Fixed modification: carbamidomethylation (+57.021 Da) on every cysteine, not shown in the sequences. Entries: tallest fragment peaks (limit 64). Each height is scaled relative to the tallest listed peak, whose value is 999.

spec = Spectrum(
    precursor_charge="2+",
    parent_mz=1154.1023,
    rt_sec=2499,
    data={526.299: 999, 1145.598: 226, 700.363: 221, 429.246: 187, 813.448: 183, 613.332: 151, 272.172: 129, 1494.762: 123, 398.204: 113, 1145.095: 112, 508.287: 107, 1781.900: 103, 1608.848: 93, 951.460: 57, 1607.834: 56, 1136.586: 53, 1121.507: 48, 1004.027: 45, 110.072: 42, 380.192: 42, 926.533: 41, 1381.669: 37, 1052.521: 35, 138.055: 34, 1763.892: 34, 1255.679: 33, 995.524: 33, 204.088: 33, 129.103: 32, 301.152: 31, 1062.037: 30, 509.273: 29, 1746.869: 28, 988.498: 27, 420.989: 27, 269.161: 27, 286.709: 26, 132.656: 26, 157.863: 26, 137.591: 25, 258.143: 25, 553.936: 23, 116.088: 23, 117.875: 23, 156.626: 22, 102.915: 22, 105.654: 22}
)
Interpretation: GKDLGTQNHTSELILSSPPGQK
Estimated probability: 99%
Modified residues: none
Monoisotopic mass: 2306.1866 Da
Precursor mass error: +1.5 ppm
Intensity explained: 78%
Bond coverage: 11 of 21
Protein match: Microtubule-associated tumor suppressor 1 (MTUS1, Q9ULD2)
Protein positions: 383-404
Stretches of unproven order: G1-D3, L4-Q7, N8-H9, S11-L13, G20-K22
Peak labels:
526.30  y5
1145.60  parent-NH3++
700.36  b7
429.25  y4
813.45  y8
613.33  y6
1494.76  b14
1145.10  parent-H2O++
1781.90  b17
1608.85  b15 isotope
951.46  b9
1607.83  b15
1004.03  y19++
110.07  imm. H
380.19  internal-PPGQ
926.53  y9
1381.67  b13
1052.52  b10
1763.89  b17-H2O
1255.68  y12
995.52  y19-NH3++
129.10  y1-H2O
301.15  b3
509.27  y5-NH3
988.50  b19++
258.14  y2-NH3

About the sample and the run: Taxon: Homo sapiens. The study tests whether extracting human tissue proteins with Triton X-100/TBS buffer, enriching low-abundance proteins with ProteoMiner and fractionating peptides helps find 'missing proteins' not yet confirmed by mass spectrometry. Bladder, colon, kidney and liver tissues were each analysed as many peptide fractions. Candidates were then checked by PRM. Conditions of this sample: material: kidney tissue; method: LC-MS/MS, Q Exactive HF. The enzyme used for digestion was trypsin. Fragmentation used: HCD.